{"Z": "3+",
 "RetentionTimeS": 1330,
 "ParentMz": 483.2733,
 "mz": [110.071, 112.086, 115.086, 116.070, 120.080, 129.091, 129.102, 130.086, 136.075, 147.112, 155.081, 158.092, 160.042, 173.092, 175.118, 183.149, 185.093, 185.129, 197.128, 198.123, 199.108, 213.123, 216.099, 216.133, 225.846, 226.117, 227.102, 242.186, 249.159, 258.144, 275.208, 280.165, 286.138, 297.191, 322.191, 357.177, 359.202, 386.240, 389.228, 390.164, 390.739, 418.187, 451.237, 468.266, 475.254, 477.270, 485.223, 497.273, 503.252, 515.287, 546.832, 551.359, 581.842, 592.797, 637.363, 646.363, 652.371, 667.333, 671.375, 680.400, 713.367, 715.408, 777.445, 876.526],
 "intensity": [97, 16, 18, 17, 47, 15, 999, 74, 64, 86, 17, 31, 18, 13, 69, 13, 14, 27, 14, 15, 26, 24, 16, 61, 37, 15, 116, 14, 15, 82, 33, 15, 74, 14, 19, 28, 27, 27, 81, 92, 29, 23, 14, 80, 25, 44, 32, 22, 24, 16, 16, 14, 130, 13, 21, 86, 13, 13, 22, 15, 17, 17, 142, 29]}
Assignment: (cam)-VEASKVPEYIKK
Assignment confidence: 85%
Mods: carbamidomethylation on the N-terminus | Elemental formula: C66H110N16O20 | Error: -7.0 ppm | Cleavages seen: 9 of 11 | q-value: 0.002 | Precursor neutral mass: 1446.798 Da | Residues the ladder does not order: S4-K5, Y9-I10
Peak assignments:
| m/z | ion |
|---|---|
| 147.112 | y1 |
| 275.208 | y2 |
| 551.359 | y4 |
| 680.400 | y5 |
| 777.445 | y6 |
| 389.228 | y6++ |
| 876.526 | y7 |
| 581.842 | y10++ |
| 646.363 | y11++ |
| 286.138 | b2 |
| 357.177 | b3 |
| 671.375 | b6 |
| 130.086 | y1-NH3 |
| 637.363 | y11-H2O++ |
| 129.102 | a1 |
| 258.144 | a2 |
| 477.270 | prec-H2O+++ |
| 197.128 | int. VP |
| 198.123 | int. SK-H2O |
| 199.108 | int. PE-CO |
| 216.133 | int. SK |
| 227.102 | int. PE |
| 242.186 | int. IK |
| 386.240 | int. ASKV |
| 390.164 | int. PEY |
| 503.252 | int. PEYI |
| 136.075 | imm(Y) |

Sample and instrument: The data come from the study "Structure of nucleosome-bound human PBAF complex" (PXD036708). Sample organism: Homo sapiens. Sample conditions: strain: Expi293F; material: purified recombinant PBAF complex bound to acetylated nucleosome; treatment: DSS cross-linking with ADP-BeF3. The proteins underwent trypsin digestion. Acquisition: HCD on Q Exactive.